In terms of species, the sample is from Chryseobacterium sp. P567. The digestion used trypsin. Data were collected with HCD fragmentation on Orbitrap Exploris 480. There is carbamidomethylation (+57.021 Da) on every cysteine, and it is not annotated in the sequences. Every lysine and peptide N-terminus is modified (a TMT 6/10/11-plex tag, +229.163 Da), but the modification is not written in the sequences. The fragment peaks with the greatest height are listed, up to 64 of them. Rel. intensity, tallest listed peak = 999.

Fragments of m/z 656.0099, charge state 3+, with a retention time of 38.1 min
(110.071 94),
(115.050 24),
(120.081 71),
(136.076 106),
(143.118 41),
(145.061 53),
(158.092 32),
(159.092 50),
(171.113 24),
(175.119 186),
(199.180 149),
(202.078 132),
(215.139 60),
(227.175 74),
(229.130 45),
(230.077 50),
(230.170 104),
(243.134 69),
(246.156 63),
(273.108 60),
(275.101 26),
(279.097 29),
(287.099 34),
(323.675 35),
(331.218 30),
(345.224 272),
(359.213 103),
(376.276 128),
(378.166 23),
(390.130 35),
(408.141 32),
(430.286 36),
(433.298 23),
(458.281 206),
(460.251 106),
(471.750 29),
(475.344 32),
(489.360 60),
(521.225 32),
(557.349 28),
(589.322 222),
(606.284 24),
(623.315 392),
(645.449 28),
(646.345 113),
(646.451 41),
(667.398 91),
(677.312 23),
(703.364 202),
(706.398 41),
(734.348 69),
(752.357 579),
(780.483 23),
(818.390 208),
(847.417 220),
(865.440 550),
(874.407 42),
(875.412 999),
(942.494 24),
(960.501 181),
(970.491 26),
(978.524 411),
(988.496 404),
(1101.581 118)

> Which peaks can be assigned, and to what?
ion	m/z
internal-GG	115.050
Y immonium	136.076
internal-GI-CO	143.118
y1-NH3	158.092
internal-GI	171.113
y1	175.119
internal-IL-CO	199.180
internal-LE-CO	215.139
internal-IL	227.175
y2-NH3	229.130
internal-GGN[+0.9840]	230.077
tag ion	230.170
internal-LE	243.134
y2	246.156
internal-YD	279.097
internal-GGN[+0.9840]G	287.099
a1	331.218
y3	345.224
b1	359.213
internal-YDV	378.166
internal-EYD-H2O	390.130
internal-EYD	408.141
a2	430.286
b2	458.281
y4	460.251
internal-LEYD	521.225
b3	589.322
y5-NH3	606.284
y5	623.315
b4	646.345
b5	703.364
y6-H2O	734.348
y6	752.357
b6	818.390
a7	847.417
y7	865.440
b7	875.412
a8	960.501
b8-H2O	970.491
y8	978.524
b8	988.496
b9	1101.581

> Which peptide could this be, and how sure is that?
* EVMGGN[+0.9840]GILLEYDVAR | 99%

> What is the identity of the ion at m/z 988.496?
The peak at m/z 988.496 belongs to b8, i.e. the first 8 residues (EVMGGNGI), charge 1+.